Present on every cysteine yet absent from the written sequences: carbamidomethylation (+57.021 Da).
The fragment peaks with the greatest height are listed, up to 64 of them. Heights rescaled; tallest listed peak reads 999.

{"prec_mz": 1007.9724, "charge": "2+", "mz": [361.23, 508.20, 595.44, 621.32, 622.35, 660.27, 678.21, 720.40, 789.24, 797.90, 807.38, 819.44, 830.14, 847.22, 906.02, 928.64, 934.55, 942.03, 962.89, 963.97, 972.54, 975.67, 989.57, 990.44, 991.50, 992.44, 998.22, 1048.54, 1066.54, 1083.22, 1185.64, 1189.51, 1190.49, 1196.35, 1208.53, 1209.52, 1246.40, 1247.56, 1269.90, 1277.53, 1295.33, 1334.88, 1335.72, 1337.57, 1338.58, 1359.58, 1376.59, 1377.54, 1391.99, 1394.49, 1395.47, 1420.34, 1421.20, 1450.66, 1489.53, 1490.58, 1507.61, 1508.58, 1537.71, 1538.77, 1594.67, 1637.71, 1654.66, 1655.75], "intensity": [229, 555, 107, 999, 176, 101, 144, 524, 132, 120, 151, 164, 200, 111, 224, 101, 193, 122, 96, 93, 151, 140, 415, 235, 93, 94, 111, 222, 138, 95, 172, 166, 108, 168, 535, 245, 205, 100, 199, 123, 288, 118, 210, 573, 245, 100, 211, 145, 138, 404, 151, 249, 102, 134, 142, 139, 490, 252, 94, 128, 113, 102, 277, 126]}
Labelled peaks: y2 +WR 361.23; y4 +LF 621.32; y5 +V 720.40; y6 +V 819.44; y7 +D 934.55; y8 +N 1048.54; y9 +C 1208.53; y10 +E 1337.57; y11 +L 1450.66; y13 +SG 1594.67; y13++ 797.90; y15++ +TD 906.02; b7 678.21; b8 +E 807.38; b11 +CND 1196.35; b12 +V 1295.33; b13 +V 1394.49; b15 +LF 1654.66; b7-H2O 660.27; b8-H2O 789.24; b12-H2O 1277.53; b13-H2O 1376.59; b15-NH3 1637.71; y3 or b5 508.20; y12 or b14 1507.61; y4 13C 622.35; y9 13C 1209.52; y10 13C 1338.58; b13 13C 1395.47; b15 13C 1655.75
Rank 1: GFTDSGLECNDVVLFWR (99%)
Mods: only the fixed ones
Theoretical neutral mass: 2013.9255 Da
Matched intensity: 62%
Cleavages seen: 11 of 16
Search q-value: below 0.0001
Observed mass: 2013.930 Da

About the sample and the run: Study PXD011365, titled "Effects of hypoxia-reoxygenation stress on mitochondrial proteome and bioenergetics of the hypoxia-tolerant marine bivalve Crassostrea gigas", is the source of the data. Species sampled: Magallana gigas. Experimental condition: material: gill mitochondria; extract: phosphoprotein-enriched mitochondrial proteins. Proteins were digested with trypsin. MS2 resolution: low (0.5 m/z tolerance).